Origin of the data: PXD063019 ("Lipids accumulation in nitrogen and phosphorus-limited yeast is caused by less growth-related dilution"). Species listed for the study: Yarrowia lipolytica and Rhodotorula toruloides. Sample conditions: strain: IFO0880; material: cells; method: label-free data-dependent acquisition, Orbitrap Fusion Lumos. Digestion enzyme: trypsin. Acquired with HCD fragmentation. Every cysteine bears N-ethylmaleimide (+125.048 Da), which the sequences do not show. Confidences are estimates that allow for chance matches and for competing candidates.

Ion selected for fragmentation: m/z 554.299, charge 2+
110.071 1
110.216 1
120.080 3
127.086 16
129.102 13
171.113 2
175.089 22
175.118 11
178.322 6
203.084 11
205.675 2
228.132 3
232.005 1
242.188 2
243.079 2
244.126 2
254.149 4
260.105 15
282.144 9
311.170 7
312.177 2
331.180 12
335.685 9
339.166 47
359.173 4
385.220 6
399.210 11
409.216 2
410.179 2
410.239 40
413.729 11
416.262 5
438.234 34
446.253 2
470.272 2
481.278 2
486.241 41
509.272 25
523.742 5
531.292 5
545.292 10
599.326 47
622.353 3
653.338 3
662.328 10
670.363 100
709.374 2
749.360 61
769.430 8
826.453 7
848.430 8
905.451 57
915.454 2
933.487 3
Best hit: (pyro)-QGLGVALSSHR
Estimated confidence: 0.99
Mods: cyclisation to pyroglutamate on the N-terminus | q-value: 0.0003 | Protein: 26S proteasome regulatory subunit RPN2 (FGENESH: predicted gene_3.233, A0A0K3CFE6) | Residues: 161-171 | Neutral mass: 1106.583 Da
Matched peaks:
imm(H)	110.07
int(GL)	171.11
y1	175.12
int(GLG)	228.13
a3	254.15
b3	282.14
a4	311.17
y2	312.18
y6^2	335.69
b4	339.17
y7^2	385.22
y3	399.21
a5	410.24
y8^2	413.73
b5	438.23
y9^2	470.27
a6	481.28
y4	486.24
b6	509.27
prec-H2O^2	545.29
y5	599.33
b7	622.35
y6-NH3	653.34
y6	670.36
y7	769.43
y8	826.45
b10	933.49
Probably mixed in: AMGVSMDQLR, charge 2, m/z 554.27; its peaks: b2 203.08, b3 260.11, b4 359.17, y3 416.26, y4 531.29, y5 662.33, y6 749.36, y7 848.43, y8 905.45